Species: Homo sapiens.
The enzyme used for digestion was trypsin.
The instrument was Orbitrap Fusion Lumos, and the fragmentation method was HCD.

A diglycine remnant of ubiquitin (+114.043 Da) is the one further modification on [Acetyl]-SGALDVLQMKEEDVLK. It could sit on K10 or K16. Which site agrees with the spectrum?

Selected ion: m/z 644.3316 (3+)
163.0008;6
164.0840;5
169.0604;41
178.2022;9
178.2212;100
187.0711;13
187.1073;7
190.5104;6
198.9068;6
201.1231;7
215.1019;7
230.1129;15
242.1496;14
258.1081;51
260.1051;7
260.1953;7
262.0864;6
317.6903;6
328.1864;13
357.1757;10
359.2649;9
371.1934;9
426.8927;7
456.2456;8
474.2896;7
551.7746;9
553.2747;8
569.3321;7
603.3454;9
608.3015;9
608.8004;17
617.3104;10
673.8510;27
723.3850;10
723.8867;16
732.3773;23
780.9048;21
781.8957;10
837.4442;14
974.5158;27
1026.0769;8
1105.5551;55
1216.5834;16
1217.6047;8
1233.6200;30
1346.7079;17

Modified at K10: [Acetyl]-SGALDVLQMK[GG]EEDVLK. The modification must be on K10, not on K16, to fit y(2) at 260.1953, y(3) at 359.2649 and y(6) at 732.3773.

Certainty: 99%
Labelled peaks:
- 260.1953: y(2) +LK
- 359.2649: y(3) +V
- 474.2896: y(4) +D
- 732.3773: y(6) +EE
- 974.5158: y(7) +K[GG]
- 1105.5551: y(8) +M
- 553.2747: y(8) 2+
- 1233.6200: y(9) +Q
- 617.3104: y(9) 2+
- 1346.7079: y(10) +L
- 673.8510: y(10) 2+
- 723.3850: y(11) 2+ +V
- 780.9048: y(12) 2+ +D
- 837.4442: y(13) 2+ +L
- 187.0711: b(2) +[Acetyl]-SG
- 258.1081: b(3) +A
- 371.1934: b(4) +L
- 1216.5834: y(9)-NH3
- 608.3015: y(9)-H2O 2+
- 608.8004: y(9)-NH3 2+
- 169.0604: b(2)-H2O
- 230.1129: a(3)
- 187.1073: internal DV-CO
- 215.1019: internal DV
- 242.1496: internal LQ
- 260.1051: internal QM
- 328.1864: internal LDV
- 357.1757: internal GALD
- 456.2456: internal DVLQ
- 723.8867: y(11) 2+ M+1